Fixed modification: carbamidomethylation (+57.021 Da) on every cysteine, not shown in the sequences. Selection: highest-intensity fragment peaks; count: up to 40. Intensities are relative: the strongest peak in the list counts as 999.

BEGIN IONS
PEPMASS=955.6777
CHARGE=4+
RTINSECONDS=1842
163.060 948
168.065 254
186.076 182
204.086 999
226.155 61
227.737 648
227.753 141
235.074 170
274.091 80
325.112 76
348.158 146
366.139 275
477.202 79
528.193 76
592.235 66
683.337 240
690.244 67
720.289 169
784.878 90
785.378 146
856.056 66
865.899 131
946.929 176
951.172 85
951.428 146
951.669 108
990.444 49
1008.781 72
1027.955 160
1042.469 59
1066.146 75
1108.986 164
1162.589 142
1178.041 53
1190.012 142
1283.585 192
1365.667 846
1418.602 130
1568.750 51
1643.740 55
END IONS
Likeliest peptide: M(+15.99)SLEFATGDGTQPN(+0.98)GGLSHTGTPKPAGVQMDQPCCR (45%)
Observed mass: 3818.682 Da
Marked peaks: b2 (235.07); b3 (348.16); b4 (477.20); y4 (592.24); y5 (720.29); y22³⁺ (785.38); y24³⁺ (856.06); prec-H2O⁴⁺ (951.17); y27³⁺ (951.43); y29³⁺ (1008.78); y30³⁺ (1042.47); y31³⁺ (1066.15); y24²⁺ (1283.59); y12 (1418.60); y14 (1643.74)

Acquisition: Enzyme: trypsin. Peptides were fragmented with HCD.